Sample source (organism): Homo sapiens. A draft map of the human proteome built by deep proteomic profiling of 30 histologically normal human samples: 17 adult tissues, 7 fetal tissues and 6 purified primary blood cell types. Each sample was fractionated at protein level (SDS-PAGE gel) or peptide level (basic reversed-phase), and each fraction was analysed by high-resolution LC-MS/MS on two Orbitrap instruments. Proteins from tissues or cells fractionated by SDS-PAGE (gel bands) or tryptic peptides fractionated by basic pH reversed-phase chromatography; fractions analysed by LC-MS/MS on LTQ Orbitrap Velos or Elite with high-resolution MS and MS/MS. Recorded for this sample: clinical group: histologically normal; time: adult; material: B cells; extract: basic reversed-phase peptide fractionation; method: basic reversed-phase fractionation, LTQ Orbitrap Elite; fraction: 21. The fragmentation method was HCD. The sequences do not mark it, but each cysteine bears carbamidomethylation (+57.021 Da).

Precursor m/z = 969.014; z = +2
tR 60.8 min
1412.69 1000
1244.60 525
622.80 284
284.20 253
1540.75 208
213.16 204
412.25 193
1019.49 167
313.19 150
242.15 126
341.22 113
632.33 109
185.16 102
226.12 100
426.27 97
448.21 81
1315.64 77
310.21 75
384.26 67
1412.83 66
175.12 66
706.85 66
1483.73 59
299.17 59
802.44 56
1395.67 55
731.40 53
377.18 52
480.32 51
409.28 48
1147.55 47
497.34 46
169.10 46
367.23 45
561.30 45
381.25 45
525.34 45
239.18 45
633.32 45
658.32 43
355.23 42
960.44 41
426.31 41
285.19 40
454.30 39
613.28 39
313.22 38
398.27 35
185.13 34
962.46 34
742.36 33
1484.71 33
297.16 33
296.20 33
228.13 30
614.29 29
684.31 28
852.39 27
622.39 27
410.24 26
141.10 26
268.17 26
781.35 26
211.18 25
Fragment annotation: 1412.69 y(14) | 1244.60 y(12) | 622.80 y(12)(2+) | 284.20 b(3) | 1540.75 y(16) | 213.16 b(2) | 1019.49 y(10) | 313.19 int(ALGA) | 242.15 int(ALG) | 632.33 y(6) | 185.16 a(2) | 226.12 int(PQ) | 448.21 y(4) | 1315.64 y(13) | 175.12 y(1) | 706.85 y(14)(2+) | 1483.73 y(15) | 802.44 y(8) | 1395.67 y(14)-NH3 | 731.40 y(7) | 377.18 y(3) | 1147.55 y(11) | 497.34 a(6) | 169.10 int(AP) | 561.30 y(5) | 525.34 b(6) | 658.32 y(13)(2+) | 355.23 int(LALG) | 426.31 a(5) | 454.30 b(5) | 613.28 int(PQGCAV) | 185.13 int(LA) | 962.46 y(9) | 742.36 y(15)(2+) | 297.16 int(APQ) | 614.29 y(12)-NH3(2+) | 622.39 b(7) | 141.10 int(AP-CO)
Proposed peptide: VLALGAPAPQGCAVALASDR (0.99)
Mods: only the fixed ones | Formula: C83H141N25O26S | Theoretical neutral mass: 1936.0200 Da | Explained intensity: 77% | Protein: Valine--tRNA ligase (VARS1, P26640) | Protein's organism: Homo sapiens